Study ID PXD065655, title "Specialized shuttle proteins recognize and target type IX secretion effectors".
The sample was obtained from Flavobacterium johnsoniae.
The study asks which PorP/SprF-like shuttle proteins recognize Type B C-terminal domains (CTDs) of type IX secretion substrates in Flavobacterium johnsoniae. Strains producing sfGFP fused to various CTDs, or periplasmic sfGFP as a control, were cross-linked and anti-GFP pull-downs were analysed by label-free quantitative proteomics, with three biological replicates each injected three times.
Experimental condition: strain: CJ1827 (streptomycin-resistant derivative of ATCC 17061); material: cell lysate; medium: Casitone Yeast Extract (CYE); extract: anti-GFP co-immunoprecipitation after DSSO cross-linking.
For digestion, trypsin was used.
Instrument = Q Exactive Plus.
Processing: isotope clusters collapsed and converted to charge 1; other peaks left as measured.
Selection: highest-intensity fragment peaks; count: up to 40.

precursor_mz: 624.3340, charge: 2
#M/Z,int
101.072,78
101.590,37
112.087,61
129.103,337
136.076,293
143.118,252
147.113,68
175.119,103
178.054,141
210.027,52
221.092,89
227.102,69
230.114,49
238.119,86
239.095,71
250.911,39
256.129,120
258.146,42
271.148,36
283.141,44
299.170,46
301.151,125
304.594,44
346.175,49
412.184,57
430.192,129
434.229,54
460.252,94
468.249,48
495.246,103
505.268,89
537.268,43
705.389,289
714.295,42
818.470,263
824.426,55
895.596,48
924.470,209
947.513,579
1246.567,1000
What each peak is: {"175.119": "y1 +R", "434.229": "y4 +TAS", "505.268": "y5 +A", "705.389": "y7 +SI", "818.470": "y8 +I", "947.513": "y9 +E", "301.151": "b2 +(cam)-DK", "430.192": "b3 +E", "537.268": "b10(2+)", "283.141": "b2-H2O", "412.184": "b3-H2O", "112.087": "imm(R-NH3)"}
Assignment: (cam)-DKEISIATASR (prob. 35%); or D(cam)KEISIATASR (prob. 30%); or DK(cam)EISIATASR (prob. 5%)
The doubt is over which residue is modified.
Observed mass: 1246.653 Da